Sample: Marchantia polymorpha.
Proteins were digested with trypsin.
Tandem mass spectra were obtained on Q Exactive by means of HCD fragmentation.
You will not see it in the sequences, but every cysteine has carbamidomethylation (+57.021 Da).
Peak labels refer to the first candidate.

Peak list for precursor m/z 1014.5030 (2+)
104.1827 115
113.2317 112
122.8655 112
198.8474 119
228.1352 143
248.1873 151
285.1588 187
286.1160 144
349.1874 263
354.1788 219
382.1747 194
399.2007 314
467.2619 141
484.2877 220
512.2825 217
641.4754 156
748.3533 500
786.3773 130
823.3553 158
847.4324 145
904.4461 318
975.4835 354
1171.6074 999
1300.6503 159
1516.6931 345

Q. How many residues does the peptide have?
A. The peptide is 20 residues long.

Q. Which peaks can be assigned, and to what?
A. b(2) (228.1352), int(NNG) (286.1160), y(3) (349.1874), b(4)-NH3 (382.1747), b(4) (399.2007), a(5) (484.2877), b(5) (512.2825), y(7) (748.3533), y(8) (847.4324), y(9) (904.4461), y(10) (975.4835), y(12) (1171.6074), y(13) (1300.6503)

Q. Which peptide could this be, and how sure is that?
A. INNGISEEPVAGVGNLDSSR (0.99)

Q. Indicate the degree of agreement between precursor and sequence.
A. The error is -0.3 ppm relative to the theoretical m/z of 1014.5033.